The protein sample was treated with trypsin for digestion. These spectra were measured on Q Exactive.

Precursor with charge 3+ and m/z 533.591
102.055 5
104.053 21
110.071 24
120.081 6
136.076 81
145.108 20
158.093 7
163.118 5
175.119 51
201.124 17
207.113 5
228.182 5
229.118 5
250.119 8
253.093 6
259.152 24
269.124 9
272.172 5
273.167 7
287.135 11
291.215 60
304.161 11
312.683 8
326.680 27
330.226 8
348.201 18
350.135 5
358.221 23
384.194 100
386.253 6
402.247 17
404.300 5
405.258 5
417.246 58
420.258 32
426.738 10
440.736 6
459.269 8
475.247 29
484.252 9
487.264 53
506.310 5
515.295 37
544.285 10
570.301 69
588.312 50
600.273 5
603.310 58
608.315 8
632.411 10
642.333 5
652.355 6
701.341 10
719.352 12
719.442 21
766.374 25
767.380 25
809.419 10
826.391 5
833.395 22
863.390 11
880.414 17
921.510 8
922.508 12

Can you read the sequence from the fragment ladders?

Precursor record: m/z 533.591 | charge 3+ | neutral mass 1597.751 Da.

From the C-terminus, the y series, with water plus one proton (19.018) as its origin:
y1 175.119: +156.101 = R
y2 304.161: +129.042 = E
y3 417.246: +113.085 = L/I
y? 603.310: +186.064 = a gap (could be W, or A + D, or E + G, in either order)
y? 766.374: +163.064 = Y
y? 880.414: +114.040 = N
Remainder from the last y ion to MH+: 718.34 = a gap, left open

For the b series, read from the N-terminus and start from a proton (1.007):
b1 259.152: +258.145 = N with the terminal +144.10
b2 358.221: +99.069 = V
b3 487.264: +129.043 = E
b4 588.312: +101.048 = T
b5 719.352: +131.040 = M
b6 833.395: +114.043 = N

Together the steps give [+144.1021]-NVETMNY<186.064>LER, with each open stretch written as its mass. L stands for leucine or isoleucine, which have the same mass.

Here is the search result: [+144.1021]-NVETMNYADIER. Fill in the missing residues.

186.064: AD, 186.064 by calculation
Peptide mass: 1597.753 Da (calculated).

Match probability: 99%
Annotation:
y1 175.119
y2 304.161
y3 417.246
y5 603.310
y6 766.374
y7 880.414
b1 259.152
b2 358.221
b3 487.264
b4 588.312
b5 719.352
b6 833.395
y1-NH3 158.093
y2-NH3 287.135
y7-NH3 863.390
b4-H2O 570.301
b5-H2O 701.341
a2 330.226
a3 459.269
internal-VE-CO 201.124
internal-VE 229.118
internal-YAD 350.135
immonium E 102.055
immonium M 104.053
immonium Y 136.076
cleaved tag 145.108